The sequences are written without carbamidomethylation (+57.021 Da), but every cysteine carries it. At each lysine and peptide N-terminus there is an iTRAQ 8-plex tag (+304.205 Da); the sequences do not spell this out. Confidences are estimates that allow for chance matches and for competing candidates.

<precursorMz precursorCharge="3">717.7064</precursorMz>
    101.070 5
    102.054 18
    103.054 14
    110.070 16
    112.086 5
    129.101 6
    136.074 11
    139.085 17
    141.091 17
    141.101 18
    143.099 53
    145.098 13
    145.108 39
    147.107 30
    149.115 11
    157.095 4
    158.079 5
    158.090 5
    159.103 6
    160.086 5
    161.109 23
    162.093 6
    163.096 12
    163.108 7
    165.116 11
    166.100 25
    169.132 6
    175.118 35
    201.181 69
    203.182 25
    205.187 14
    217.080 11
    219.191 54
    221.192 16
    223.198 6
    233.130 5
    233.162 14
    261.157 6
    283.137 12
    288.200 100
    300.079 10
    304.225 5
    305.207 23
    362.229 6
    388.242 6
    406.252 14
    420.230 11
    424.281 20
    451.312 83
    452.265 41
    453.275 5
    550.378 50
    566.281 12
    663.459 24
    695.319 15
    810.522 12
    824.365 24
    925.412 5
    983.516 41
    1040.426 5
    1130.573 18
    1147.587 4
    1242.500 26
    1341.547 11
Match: TCEETDSDVFLVK
P(correct): 99%
PTMs: only the fixed ones; Elemental formula: C79[13C]14H151N21[15N]2O32S; Monoisotopic mass: 2150.1027 Da; Precursor mass error: -2.5 ppm; Cleavages seen: 11 of 12; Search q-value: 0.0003; Neutral mass: 2150.097 Da; Order not shown by the fragments: S7-D8
Annotation: y1+ (451.312) | y2+ (550.378) | b8+ (1242.500) | b4+ (824.365) | y3+ (663.459) | whole tag (305.207) | immonium E (102.054) | b3+ (695.319) | b1+ (406.252) | b2+ (566.281) | y4+ (810.522) | b9+ (1341.547) | b6+ (1040.426) | b5+ (925.412)

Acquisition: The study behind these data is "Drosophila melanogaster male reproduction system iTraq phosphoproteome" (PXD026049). Sample organism: Drosophila melanogaster. Sample conditions: material: male reproductive system (testis, accessory gland, ejaculatory duct, ejaculatory bulb); extract: TiO2 phosphopeptide enrichment; mixed conditions: Wolbachia wMel-infected and uninfected males, 3 replicates each. The digestion used trypsin. Mass spectrometer Q Exactive HF, fragmentation HCD.